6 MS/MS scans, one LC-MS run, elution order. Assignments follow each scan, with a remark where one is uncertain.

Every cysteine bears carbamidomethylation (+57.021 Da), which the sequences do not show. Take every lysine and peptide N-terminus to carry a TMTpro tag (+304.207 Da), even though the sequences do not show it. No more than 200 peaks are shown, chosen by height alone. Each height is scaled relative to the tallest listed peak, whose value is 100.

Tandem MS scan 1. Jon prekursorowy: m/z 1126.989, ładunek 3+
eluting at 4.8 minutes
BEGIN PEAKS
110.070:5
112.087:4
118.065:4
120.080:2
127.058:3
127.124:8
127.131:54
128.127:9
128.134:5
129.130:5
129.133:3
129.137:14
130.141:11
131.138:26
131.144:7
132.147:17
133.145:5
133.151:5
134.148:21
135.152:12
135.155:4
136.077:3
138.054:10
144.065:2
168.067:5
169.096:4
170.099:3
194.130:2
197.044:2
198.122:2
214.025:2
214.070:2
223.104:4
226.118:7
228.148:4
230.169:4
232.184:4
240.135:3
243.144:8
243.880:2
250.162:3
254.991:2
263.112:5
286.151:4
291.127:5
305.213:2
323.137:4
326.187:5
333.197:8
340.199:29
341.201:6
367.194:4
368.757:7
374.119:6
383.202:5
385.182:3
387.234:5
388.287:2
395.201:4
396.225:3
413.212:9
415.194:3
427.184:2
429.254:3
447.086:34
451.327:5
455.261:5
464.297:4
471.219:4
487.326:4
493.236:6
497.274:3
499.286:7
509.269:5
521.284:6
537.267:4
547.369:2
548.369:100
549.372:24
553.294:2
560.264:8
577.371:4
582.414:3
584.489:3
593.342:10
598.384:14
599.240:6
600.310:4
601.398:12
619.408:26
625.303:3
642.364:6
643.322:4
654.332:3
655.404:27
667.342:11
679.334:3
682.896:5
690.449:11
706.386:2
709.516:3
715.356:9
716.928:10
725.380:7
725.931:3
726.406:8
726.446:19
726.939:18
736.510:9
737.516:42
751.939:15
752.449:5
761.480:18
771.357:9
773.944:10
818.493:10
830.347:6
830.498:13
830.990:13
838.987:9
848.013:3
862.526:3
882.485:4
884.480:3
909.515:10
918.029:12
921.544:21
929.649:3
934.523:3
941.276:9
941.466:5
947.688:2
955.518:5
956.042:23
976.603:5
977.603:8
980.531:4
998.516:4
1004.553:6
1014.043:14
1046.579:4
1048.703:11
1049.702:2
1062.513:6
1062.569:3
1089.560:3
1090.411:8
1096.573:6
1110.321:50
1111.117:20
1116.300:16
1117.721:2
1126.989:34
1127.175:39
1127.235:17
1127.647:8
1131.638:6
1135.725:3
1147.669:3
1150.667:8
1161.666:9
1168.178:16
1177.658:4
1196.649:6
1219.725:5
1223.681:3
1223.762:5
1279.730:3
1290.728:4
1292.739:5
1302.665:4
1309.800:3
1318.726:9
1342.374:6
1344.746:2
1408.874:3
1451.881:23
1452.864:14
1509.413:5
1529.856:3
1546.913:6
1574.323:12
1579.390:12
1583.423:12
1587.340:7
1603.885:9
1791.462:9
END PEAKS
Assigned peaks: 451.33 (y1 +K), 548.37 (y2 +P), 619.41 (y3 +A), 690.45 (y4 +A), 761.48 (y5 +A), 862.53 (y6 +T), 1147.67 (y8 +Q[Deamidated]R), 737.52 (b1 +K), 1048.70 (b4 +PLT), 1135.73 (b5 +S), 1309.80 (b7 +SS), 655.40 (b7²⁺), 1451.88 (b9 +AA), 726.45 (b9²⁺), 838.99 (b11²⁺ +PQ), 1344.75 (b20²⁺), 601.40 (y3-H2O), 1318.73 (y10-NH3), 929.65 (b3-H2O), 1117.72 (b5-H2O), 830.50 (b11-NH3²⁺), 709.52 (a1), 240.14 (internal-AAP), 112.09 (imm(R-NH3)), 305.21 (tag ion), 127.12 (reporter), 127.13 (reporter), 128.13 (reporter), 128.13 (reporter), 129.13 (reporter), 129.13 (reporter), 129.14 (reporter), 130.14 (reporter), 131.14 (reporter), 131.14 (reporter), 132.15 (reporter), 133.15 (reporter), 133.15 (reporter), 134.15 (reporter), 135.15 (reporter), 135.16 (reporter), 549.37 (y2+i), 1049.70 (b4+i)
Best match: KPLTSSSAAPQRPISTQ[Deamidated]RTAAAPK picked at isotope +1, 0.60; alternatively KPLTSSSAAPQ[Deamidated]RPISTQRTAAAPK picked at isotope +1, 0.15; alternatively KPLTSSSAAPQRPISTQRTAAAPK picked at isotope +2, 0.15

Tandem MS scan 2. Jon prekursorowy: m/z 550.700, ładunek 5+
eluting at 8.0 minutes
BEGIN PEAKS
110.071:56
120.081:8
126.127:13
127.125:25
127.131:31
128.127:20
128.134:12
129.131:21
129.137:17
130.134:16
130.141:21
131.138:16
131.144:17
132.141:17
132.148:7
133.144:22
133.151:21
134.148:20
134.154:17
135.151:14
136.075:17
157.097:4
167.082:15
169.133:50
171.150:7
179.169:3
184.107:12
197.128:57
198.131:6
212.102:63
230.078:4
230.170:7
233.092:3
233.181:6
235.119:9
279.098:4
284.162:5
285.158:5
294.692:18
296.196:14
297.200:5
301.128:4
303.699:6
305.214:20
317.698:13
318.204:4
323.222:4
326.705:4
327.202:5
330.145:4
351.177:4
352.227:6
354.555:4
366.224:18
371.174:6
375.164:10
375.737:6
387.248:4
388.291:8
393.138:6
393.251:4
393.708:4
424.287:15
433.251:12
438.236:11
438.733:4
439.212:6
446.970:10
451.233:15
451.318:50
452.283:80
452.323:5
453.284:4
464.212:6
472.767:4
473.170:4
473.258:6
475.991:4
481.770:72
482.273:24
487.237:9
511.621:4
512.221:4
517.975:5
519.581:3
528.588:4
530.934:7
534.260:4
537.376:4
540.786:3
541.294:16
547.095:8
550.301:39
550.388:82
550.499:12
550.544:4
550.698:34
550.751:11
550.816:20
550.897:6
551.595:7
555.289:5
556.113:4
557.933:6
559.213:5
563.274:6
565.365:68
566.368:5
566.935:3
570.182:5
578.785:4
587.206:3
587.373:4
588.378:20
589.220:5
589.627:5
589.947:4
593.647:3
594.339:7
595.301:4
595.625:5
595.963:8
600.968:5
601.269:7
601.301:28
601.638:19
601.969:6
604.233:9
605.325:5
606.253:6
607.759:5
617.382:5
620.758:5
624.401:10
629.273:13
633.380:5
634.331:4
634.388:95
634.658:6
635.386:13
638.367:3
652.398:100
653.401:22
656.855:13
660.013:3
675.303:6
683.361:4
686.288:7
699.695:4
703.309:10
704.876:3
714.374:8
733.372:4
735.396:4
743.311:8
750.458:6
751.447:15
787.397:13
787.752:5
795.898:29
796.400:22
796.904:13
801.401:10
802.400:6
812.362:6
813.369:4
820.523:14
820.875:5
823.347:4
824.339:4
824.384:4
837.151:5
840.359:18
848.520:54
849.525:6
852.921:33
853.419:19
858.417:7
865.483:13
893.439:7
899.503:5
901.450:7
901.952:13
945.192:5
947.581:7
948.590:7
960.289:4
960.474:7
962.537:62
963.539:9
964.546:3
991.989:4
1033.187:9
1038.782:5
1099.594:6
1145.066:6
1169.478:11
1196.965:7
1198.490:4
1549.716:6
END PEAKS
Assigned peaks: 451.32 (y1 +K), 588.38 (y2 +H), 294.69 (y2²⁺), 751.45 (y3 +Y), 865.48 (y4 +N), 433.25 (y4²⁺), 962.54 (y5 +P), 481.77 (y5²⁺), 1099.59 (y6 +H), 656.86 (y8²⁺ +NV), 438.24 (y8³⁺), 714.37 (y9²⁺ +D), 795.90 (y10²⁺ +Y), 530.93 (y10³⁺), 852.92 (y11²⁺ +N), 901.45 (y12²⁺ +P), 601.30 (y12³⁺), 634.33 (y13³⁺ +V), 699.70 (y15³⁺ +PV), 452.28 (b1 +F), 565.37 (b2 +L), 652.40 (b3 +S), 848.52 (b5 +PV), 947.58 (b6 +V), 473.26 (y5-NH3²⁺), 787.40 (y10-NH3²⁺), 991.99 (y14-NH3²⁺), 634.39 (b3-H2O), 424.29 (a1), 537.38 (a2), 624.40 (a3), 820.52 (a5), 547.10 (prec-NH3⁵⁺), 550.50 (prec⁵⁺), 169.13 (internal-PV-CO), 184.11 (internal-PN-CO), 197.13 (internal-PV), 212.10 (internal-PN), 230.08 (internal-DN), 235.12 (internal-HP), 279.10 (internal-YD), 284.16 (internal-SPV), 296.20 (internal-PVV), 301.13 (internal-YH), 351.18 (internal-NVH), 375.16 (internal-PNY), 393.14 (internal-NYD), 393.25 (internal-PVVP), 512.22 (internal-HPNY), 604.23 (internal-PNYDN), 110.07 (imm(H)), 120.08 (imm(F)), 136.08 (imm(Y)), 305.21 (tag ion), 126.13 (reporter), 127.13 (reporter), 127.13 (reporter), 128.13 (reporter), 128.13 (reporter), 129.13 (reporter), 129.14 (reporter), 130.13 (reporter), 130.14 (reporter), 131.14 (reporter), 131.14 (reporter), 132.14 (reporter), 132.15 (reporter), 133.14 (reporter), 133.15 (reporter), 134.15 (reporter), 134.15 (reporter), 135.15 (reporter), 198.13 (internal-PV+i), 297.20 (internal-PVV+i), 452.32 (y1+i), 453.28 (b1+i), 482.27 (y5²⁺+i), 550.70 (prec⁵⁺+i), 550.90 (prec⁵⁺+2i), 566.37 (b2+i), 601.64 (y12³⁺+i), 601.97 (y12³⁺+2i), 635.39 (b3-H2O+i), 653.40 (b3+i), 796.40 (y10²⁺+i), 796.90 (y10²⁺+2i), 849.53 (b5+i), 853.42 (y11²⁺+i), 901.95 (y12²⁺+i), 948.59 (b6+i), 963.54 (y5+i), 964.55 (y5+2i)
Best match: FLSPVVPNYDNVHPNYHK picked at isotope +1, 0.99

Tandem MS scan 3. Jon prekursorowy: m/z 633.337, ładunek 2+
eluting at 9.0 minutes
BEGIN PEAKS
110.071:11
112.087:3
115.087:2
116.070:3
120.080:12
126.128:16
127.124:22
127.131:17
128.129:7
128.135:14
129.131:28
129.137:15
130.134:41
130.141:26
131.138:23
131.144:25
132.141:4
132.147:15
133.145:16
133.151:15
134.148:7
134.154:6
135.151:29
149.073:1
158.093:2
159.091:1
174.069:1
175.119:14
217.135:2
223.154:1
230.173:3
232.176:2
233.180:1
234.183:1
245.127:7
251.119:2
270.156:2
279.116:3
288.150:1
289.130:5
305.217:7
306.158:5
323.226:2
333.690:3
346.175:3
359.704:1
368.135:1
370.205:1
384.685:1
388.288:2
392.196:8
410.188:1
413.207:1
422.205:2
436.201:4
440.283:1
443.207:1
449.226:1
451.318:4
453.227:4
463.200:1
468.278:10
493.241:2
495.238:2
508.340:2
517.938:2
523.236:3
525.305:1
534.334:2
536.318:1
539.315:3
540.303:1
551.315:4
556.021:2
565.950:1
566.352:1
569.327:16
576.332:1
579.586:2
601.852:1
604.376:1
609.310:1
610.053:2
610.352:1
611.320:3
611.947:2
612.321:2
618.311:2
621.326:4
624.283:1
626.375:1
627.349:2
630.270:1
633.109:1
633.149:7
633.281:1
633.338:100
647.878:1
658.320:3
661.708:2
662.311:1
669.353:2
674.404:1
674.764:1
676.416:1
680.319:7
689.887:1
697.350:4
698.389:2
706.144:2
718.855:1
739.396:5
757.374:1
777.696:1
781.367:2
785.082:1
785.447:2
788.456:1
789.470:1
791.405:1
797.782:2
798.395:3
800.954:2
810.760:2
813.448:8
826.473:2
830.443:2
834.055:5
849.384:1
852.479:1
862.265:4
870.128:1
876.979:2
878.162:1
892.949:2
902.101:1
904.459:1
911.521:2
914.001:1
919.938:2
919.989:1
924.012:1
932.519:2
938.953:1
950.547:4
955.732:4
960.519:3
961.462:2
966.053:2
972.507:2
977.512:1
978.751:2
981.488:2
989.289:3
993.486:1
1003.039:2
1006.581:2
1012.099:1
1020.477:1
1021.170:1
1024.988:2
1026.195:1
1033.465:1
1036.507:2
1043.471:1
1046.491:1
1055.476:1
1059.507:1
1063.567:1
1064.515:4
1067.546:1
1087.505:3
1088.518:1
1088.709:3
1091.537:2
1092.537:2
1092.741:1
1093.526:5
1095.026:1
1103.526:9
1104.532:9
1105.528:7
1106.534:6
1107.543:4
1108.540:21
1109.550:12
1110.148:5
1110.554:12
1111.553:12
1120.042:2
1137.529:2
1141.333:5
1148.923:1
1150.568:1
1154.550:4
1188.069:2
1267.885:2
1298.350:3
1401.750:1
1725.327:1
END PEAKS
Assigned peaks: 175.12 (y1 +R), 306.16 (y2 +M), 453.23 (y3 +F), 697.35 (y5 +PF), 798.40 (y6 +T), 468.28 (b1 +Y), 569.33 (b2 +T), 813.45 (b4 +PF), 960.52 (b5 +F), 158.09 (y1-NH3), 288.15 (y2-H2O), 289.13 (y2-NH3), 436.20 (y3-NH3), 680.32 (y5-NH3), 781.37 (y6-NH3), 551.32 (b2-H2O), 440.28 (a1), 785.45 (a4), 932.52 (a5), 633.34 (prec²⁺), 346.18 (internal-TPF), 392.20 (internal-PFF), 493.24 (internal-TPFF), 523.24 (internal-PFFM), 112.09 (imm(R-NH3)), 120.08 (imm(F)), 305.22 (tag ion), 126.13 (reporter), 127.12 (reporter), 127.13 (reporter), 128.13 (reporter), 128.14 (reporter), 129.13 (reporter), 129.14 (reporter), 130.13 (reporter), 130.14 (reporter), 131.14 (reporter), 131.14 (reporter), 132.14 (reporter), 132.15 (reporter), 133.15 (reporter), 133.15 (reporter), 134.15 (reporter), 134.15 (reporter), 135.15 (reporter)
Best match: YTPFFMR, 0.95

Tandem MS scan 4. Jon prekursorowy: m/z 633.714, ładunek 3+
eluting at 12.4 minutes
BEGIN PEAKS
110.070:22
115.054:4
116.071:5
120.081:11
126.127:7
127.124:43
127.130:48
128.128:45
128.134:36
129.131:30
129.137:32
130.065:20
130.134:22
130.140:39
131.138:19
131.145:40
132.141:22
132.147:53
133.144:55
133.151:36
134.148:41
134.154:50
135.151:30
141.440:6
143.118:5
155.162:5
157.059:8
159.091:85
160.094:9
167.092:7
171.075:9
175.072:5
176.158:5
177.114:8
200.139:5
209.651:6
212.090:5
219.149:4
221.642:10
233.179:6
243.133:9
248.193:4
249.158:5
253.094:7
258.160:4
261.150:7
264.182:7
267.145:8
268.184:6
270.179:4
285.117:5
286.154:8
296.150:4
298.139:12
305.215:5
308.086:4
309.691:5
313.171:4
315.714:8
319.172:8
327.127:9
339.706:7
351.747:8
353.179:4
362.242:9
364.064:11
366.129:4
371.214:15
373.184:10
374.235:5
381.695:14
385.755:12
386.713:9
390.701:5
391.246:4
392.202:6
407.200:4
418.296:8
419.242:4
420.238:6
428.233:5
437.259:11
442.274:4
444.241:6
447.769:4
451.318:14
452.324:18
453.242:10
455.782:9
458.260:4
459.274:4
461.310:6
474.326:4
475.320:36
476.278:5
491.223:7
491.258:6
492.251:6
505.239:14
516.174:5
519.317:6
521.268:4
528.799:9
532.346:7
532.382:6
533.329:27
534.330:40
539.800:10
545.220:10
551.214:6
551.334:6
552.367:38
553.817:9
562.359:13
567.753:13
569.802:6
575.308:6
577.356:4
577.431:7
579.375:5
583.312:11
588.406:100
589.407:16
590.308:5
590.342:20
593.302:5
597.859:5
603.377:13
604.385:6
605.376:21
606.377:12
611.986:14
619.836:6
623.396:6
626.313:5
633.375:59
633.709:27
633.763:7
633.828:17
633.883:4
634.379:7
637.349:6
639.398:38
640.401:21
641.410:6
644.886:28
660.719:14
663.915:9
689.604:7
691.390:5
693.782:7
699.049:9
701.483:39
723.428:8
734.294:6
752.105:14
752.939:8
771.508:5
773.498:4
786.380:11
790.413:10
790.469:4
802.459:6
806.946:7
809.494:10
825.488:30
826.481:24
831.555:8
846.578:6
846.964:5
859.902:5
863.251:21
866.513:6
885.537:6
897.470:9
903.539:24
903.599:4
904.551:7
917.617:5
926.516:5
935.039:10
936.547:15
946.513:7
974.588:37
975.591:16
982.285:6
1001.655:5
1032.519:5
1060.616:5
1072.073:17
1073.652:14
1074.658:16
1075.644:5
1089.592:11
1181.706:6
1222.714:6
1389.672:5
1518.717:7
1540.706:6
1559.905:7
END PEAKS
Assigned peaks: 451.32 (y1 +K), 552.37 (y2 +T), 639.40 (y3 +S), 825.49 (y4 +W), 362.24 (b1 +G), 475.32 (b2 +L), 588.41 (b3 +I), 701.48 (b4 +L), 903.54 (b6 +SD), 974.59 (b7 +A), 1073.65 (b8 +V), 885.54 (b6-H2O), 633.38 (prec³⁺), 373.18 (internal-VWS), 159.09 (imm(W)), 305.22 (tag ion), 126.13 (reporter), 127.12 (reporter), 127.13 (reporter), 128.13 (reporter), 128.13 (reporter), 129.13 (reporter), 129.14 (reporter), 130.13 (reporter), 130.14 (reporter), 131.14 (reporter), 131.15 (reporter), 132.14 (reporter), 132.15 (reporter), 133.14 (reporter), 133.15 (reporter), 134.15 (reporter), 134.15 (reporter), 135.15 (reporter), 160.09 (imm(W)+i), 589.41 (b3+i), 633.71 (prec³⁺+i), 640.40 (y3+i), 641.41 (y3+2i), 975.59 (b7+i), 1074.66 (b8+i)
Best match: GLILSDAVWSTK picked at isotope +1, 0.99

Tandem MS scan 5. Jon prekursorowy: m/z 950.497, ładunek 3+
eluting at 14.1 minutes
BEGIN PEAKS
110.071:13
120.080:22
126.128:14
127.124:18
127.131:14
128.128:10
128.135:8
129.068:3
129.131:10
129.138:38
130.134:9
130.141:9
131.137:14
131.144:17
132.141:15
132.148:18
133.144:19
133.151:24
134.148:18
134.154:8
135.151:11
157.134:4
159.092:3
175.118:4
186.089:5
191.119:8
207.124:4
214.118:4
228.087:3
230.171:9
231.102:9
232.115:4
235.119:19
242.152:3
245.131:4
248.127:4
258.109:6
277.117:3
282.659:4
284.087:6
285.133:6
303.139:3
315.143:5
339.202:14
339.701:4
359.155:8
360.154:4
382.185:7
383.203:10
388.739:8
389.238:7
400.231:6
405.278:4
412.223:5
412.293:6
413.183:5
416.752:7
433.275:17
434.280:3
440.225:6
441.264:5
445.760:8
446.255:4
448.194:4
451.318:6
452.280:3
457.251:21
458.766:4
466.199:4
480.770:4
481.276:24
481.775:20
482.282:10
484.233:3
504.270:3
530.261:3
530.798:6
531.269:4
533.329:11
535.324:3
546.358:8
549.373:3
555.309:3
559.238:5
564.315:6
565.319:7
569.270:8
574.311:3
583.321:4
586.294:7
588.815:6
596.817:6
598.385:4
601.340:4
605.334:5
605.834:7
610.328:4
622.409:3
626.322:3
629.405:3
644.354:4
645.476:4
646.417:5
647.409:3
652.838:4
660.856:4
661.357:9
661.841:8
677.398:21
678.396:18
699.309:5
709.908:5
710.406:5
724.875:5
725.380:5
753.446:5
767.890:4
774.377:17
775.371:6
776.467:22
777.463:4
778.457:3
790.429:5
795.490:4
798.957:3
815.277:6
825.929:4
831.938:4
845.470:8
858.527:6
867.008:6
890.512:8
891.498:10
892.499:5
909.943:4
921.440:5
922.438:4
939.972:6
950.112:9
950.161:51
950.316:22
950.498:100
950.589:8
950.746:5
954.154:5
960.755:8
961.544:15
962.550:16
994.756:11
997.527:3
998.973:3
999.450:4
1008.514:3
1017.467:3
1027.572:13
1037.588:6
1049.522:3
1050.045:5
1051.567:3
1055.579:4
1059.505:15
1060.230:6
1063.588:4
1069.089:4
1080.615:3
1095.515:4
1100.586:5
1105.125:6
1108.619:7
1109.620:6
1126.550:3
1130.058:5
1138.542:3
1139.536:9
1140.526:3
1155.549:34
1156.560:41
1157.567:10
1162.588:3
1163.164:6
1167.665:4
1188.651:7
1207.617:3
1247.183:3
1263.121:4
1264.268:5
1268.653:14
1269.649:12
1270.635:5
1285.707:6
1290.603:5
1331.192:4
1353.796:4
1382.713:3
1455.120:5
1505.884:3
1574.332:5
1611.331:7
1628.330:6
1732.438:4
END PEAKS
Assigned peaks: 175.12 (y1 +R), 400.23 (y3 +PQ), 457.25 (y4 +G), 586.29 (y5 +E), 774.38 (y7 +ST), 921.44 (y8 +F), 1155.55 (y10 +PH), 1268.65 (y11 +L), 433.28 (b1 +Q), 564.32 (b2 +M), 677.40 (b3 +L), 776.47 (b4 +V), 890.51 (b5 +N), 961.54 (b6 +A), 1108.62 (b7 +F), 383.20 (y3-NH3), 440.23 (y4-NH3), 569.27 (y5-NH3), 285.13 (y5-NH3²⁺), 1138.54 (y10-NH3), 405.28 (a1), 1080.62 (a7), 359.16 (internal-TEQ), 382.19 (internal-PHF), 699.31 (internal-PHFSTE), 110.07 (imm(H)), 120.08 (imm(F)), 126.13 (reporter), 127.12 (reporter), 127.13 (reporter), 128.13 (reporter), 128.14 (reporter), 129.13 (reporter), 129.14 (reporter), 130.13 (reporter), 130.14 (reporter), 131.14 (reporter), 131.14 (reporter), 132.14 (reporter), 132.15 (reporter), 133.14 (reporter), 133.15 (reporter), 134.15 (reporter), 134.15 (reporter), 135.15 (reporter), 434.28 (b1+i), 565.32 (b2+i), 678.40 (b3+i), 922.44 (y8+i), 962.55 (b6+i), 1109.62 (b7+i), 1139.54 (y10-NH3+i), 1156.56 (y10+i), 1157.57 (y10+2i), 1269.65 (y11+i)
Best match: QMLVNAFTEQILPHFSTEGPQR picked at isotope +2, 0.99

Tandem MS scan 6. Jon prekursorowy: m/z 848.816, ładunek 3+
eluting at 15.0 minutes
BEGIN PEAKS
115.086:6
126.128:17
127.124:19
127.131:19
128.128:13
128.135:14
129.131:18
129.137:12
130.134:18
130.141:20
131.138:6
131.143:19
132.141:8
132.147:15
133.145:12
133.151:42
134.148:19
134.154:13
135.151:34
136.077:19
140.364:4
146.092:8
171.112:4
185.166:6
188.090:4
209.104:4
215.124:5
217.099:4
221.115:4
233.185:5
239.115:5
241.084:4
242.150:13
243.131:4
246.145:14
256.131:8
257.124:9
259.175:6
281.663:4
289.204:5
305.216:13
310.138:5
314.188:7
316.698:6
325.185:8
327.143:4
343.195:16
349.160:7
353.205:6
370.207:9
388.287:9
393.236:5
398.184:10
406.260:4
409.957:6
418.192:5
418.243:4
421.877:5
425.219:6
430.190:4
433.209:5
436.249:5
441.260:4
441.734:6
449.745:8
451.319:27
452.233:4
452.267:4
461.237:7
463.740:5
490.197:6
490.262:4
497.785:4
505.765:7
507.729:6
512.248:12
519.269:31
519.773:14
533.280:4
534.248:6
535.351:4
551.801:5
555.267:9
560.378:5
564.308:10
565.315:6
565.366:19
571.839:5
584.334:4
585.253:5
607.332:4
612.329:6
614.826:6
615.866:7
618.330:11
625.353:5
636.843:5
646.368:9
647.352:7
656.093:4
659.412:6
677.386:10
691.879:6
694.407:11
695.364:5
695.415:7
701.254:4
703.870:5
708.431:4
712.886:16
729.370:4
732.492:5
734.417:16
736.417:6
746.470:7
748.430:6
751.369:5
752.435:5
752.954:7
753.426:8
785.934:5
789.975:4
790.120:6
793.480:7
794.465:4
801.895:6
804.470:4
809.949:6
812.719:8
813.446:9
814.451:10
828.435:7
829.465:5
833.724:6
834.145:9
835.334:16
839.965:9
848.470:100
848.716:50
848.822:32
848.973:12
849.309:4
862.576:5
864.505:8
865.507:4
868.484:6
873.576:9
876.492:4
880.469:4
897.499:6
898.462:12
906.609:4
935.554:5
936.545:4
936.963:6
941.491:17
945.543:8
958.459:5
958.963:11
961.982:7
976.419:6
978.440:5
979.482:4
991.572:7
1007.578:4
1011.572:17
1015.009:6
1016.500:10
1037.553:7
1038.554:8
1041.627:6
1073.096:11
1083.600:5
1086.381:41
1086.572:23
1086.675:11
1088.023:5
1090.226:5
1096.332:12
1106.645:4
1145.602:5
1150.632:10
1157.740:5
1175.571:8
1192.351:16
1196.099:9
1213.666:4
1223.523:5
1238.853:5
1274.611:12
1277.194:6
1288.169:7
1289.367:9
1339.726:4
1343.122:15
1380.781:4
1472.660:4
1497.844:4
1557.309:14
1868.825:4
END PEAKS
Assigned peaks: 451.32 (y1 +K), 565.37 (y2 +N), 694.41 (y3 +E), 793.48 (y4 +V), 864.51 (y5 +A), 935.55 (y6 +A), 436.25 (b1 +M), 564.31 (b2 +Q), 677.39 (b3 +L), 734.42 (b4 +G), 897.50 (b5 +Y), 839.97 (b12²⁺), 615.87 (y9-H2O²⁺), 736.42 (y11-H2O²⁺), 880.47 (b5-NH3), 703.87 (b9-NH3²⁺), 1037.55 (b16-H2O²⁺), 136.08 (imm(Y)), 305.22 (tag ion), 126.13 (reporter), 127.12 (reporter), 127.13 (reporter), 128.13 (reporter), 128.14 (reporter), 129.13 (reporter), 129.14 (reporter), 130.13 (reporter), 130.14 (reporter), 131.14 (reporter), 131.14 (reporter), 132.14 (reporter), 132.15 (reporter), 133.15 (reporter), 133.15 (reporter), 134.15 (reporter), 134.15 (reporter), 135.15 (reporter), 565.32 (b2+i), 695.42 (y3+i), 865.51 (y5+i)
Best match: MQLGYRLQQ[Deamidated]IAAAVENK picked at isotope +2, 0.45; alternatively MQLGYRLQ[Deamidated]QIAAAVENK picked at isotope +2, 0.40

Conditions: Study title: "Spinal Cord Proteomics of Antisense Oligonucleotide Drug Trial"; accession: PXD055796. Biological source: Homo sapiens. Conditions of this sample: run type: fraction series; material: spinal cord tissue; extract: high-pH reversed-phase peptide fraction; fraction: 25. Enzyme: trypsin. The instrument was Orbitrap Astral, and the fragmentation method was HCD.